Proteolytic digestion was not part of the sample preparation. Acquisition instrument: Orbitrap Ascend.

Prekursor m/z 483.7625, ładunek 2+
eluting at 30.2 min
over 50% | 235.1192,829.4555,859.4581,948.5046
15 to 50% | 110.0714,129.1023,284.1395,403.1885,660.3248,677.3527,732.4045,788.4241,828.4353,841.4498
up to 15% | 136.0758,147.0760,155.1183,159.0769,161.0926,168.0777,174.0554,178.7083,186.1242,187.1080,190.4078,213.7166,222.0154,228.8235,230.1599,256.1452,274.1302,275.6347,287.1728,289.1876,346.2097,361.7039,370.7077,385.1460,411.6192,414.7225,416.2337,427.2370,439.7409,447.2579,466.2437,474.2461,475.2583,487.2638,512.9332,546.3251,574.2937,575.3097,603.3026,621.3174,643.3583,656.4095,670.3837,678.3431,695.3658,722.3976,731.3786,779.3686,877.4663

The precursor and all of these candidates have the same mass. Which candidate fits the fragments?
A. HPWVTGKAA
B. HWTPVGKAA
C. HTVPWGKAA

Selected: A, HPWVTGKAA.

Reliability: 99%
Assignments: 110.0714 (Imm-H), 159.0769 (int. TG), 161.0926 (y2), 186.1242 (int. GK), 235.1192 (b2), 256.1452 (int. PW-CO), 284.1395 (int. PW), 287.1728 (int. TGK), 289.1876 (y3), 346.2097 (y4), 403.1885 (b3-H2O), 447.2579 (y5), 546.3251 (y6), 603.3026 (b5-H2O), 621.3174 (b5), 660.3248 (b6-H2O), 678.3431 (b6), 732.4045 (y7), 788.4241 (b7-H2O), 829.4555 (y8), 859.4581 (b8-H2O), 877.4663 (b8)